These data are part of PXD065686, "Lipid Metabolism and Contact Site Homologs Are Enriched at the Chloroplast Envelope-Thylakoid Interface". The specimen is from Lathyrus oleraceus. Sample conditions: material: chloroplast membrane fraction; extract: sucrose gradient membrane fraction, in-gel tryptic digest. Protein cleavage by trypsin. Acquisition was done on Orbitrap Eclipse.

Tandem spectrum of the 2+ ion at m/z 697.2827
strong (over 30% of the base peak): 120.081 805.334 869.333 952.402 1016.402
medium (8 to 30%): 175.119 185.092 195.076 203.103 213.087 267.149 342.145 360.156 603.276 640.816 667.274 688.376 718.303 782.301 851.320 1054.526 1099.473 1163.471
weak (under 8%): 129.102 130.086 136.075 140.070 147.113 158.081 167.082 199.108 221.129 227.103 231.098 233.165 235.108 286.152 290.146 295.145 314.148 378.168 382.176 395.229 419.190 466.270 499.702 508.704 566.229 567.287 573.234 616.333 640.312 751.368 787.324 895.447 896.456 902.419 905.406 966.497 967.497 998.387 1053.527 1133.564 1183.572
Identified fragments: [(175.119, "y1"), (290.146, "y2"), (419.190, "y3"), (566.229, "y4"), (667.274, "y5"), (782.301, "y6"), (869.333, "y7"), (1016.402, "y8"), (508.704, "y8^2"), (1163.471, "y9"), (231.098, "b2"), (378.168, "b3"), (603.276, "y5-CH4SO"), (718.303, "y6-CH4SO"), (805.334, "y7-CH4SO"), (851.320, "y7-H2O"), (952.402, "y8-CH4SO"), (998.387, "y8-H2O"), (499.702, "y8-H2O^2"), (1099.473, "y9-CH4SO"), (573.234, "y9-H2O^2"), (213.087, "b2-H2O"), (360.156, "b3-H2O"), (203.103, "a2"), (235.108, "FS internal"), (267.149, "FF-CO internal"), (295.145, "FF internal"), (382.176, "FFS internal"), (120.081, "immonium F")]
Interpretation: ETFFSDTM[Oxidation]EDR
Probability correct: 99%
Elemental formula: C58H84N14O24S; Precursor mass error: +0.3 ppm; Bond coverage: 9 of 10; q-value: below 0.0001; Source protein: AB hydrolase-1 domain-containing protein (KIW84_036225, A0A9D5B6Q8); Protein positions: 231-241; Taxon: Pisum sativum; Neutral mass: 1392.551 Da; Residues whose order the peaks leave open: E1-T2